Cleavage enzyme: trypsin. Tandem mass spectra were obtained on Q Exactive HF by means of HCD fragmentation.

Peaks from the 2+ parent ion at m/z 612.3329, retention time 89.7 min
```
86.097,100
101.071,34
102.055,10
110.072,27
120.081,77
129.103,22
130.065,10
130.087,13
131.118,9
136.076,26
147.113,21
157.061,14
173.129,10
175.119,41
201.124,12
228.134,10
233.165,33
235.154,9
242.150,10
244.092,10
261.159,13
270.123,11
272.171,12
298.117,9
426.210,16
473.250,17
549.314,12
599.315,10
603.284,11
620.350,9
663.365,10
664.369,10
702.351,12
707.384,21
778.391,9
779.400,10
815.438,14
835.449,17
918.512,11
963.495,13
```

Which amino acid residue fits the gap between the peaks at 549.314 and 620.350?
Peak-to-peak difference 71.036; matches alanine (A), residue mass 71.037.

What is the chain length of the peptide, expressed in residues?
It contains 11 residues.

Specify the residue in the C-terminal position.
Residue: arginine (R).

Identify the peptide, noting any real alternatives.
1. LFQQSAGVFAR (0.99)

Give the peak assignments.
immonium L/I 86.097, immonium F 120.081, y1 175.119, immonium Q 101.071, a2 233.165, y7 707.384, y9-H2O^2 473.250, y8 835.449, y9 963.495, b2 261.159, y5 549.314, int(AGV) 228.134, y6 620.350

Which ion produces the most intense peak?
That peak, m/z 86.097, is immonium L/I: the immonium ion of leucine or isoleucine.

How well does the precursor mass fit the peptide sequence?
The calculated m/z equals 612.3302; accordingly, the error equals +4.4 ppm.

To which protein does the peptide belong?
Apoptosis-linked gene 2-interacting protein X 1 (alx-1, P34552, Caenorhabditis elegans), residues 154 to 164.

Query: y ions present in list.
y1, y5, y6, y7, y8 and y9.